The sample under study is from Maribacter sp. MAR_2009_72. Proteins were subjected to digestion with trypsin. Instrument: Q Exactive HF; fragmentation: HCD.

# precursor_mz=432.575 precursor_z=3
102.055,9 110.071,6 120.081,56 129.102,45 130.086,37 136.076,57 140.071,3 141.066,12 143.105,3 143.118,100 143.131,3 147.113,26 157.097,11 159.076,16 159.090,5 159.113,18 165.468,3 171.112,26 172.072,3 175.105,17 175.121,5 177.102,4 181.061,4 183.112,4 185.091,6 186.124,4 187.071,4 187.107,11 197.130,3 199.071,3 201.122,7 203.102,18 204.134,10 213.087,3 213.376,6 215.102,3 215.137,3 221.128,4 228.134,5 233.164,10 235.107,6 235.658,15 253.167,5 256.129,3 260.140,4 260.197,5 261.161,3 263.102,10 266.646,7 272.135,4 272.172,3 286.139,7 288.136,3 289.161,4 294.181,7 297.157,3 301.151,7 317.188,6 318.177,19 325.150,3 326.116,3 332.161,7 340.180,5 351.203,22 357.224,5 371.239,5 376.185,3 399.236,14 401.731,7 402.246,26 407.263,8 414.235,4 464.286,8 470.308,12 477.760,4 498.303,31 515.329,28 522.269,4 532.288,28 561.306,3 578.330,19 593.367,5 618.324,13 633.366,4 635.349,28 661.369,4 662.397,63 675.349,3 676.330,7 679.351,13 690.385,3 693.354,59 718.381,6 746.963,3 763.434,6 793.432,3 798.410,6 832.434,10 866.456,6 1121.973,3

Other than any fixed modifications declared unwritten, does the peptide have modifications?
Nope.

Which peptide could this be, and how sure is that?
LREVYGNLGFK
How sure: 99%

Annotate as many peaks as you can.
147.113 -> y1, 294.181 -> y2, 351.203 -> y3, 464.286 -> y4, 578.330 -> y5, 635.349 -> y6, 318.177 -> y6++, 798.410 -> y7, 399.236 -> b3, 498.303 -> b4, 661.369 -> b5, 718.381 -> b6, 832.434 -> b7, 129.102 -> y1-H2O, 130.086 -> y1-NH3, 561.306 -> y5-NH3, 618.324 -> y6-NH3, 253.167 -> b2-NH3, 371.239 -> a3, 470.308 -> a4, 102.055 -> imm(E), 120.081 -> imm(F), 136.076 -> imm(Y)
Further peaks fit a co-eluting peptide: TTFLLNR/2 at m/z 432.75, with 203.102 -> b2, 289.161 -> y2, 402.246 -> y3, 515.329 -> y4, 662.397 -> y5, 690.385 -> b6